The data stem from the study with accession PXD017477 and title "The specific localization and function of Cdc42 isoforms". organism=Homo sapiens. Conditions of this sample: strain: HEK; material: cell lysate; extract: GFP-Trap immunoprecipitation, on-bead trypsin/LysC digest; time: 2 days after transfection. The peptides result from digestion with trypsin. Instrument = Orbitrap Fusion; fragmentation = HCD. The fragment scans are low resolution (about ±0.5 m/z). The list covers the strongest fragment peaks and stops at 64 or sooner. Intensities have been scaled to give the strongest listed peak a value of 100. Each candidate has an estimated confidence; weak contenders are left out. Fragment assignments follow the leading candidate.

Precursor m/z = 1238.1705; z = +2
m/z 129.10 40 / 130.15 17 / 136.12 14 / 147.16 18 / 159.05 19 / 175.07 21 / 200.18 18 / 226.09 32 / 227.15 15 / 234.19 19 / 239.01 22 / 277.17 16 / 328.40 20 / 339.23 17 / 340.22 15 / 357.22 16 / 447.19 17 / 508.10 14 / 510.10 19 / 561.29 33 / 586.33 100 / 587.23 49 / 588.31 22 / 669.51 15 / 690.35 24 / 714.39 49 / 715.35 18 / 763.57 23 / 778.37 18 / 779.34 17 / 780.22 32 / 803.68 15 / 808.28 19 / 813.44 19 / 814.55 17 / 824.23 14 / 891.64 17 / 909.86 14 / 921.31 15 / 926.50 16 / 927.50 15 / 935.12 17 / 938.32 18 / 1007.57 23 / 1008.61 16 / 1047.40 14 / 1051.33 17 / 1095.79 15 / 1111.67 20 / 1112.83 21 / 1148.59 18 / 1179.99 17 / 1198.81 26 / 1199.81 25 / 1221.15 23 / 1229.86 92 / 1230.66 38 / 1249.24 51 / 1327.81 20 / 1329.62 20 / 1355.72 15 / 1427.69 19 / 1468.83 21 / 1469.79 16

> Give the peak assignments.
147.16 y_1 +K | 234.19 y_2 +S | 447.19 y_4 +NV | 561.29 y_5 +N | 690.35 y_6 +E | 1007.57 y_9 +GFI | 1095.79 b_9 | 1355.72 b_11 +EM | 1468.83 b_12 +I | 763.57 b_13^2 +G | 129.10 y_1-H2O | 239.01 b_2-H2O | 669.51 a_6 | 1008.61 y_9 13C | 1469.79 b_12 13C

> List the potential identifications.
QQLLTLRELEMIGFIENNVSK, 0.99

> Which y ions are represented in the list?
y1, y2, y4, y5, y6 and y9.

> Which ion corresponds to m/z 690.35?
The ion observed at m/z 690.35 is y_6. It represents the last 6 residues (ENNVSK), charge 1+.

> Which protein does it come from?
Pachytene checkpoint protein 2 homolog (TRIP13, Q15645), residues 348 to 368.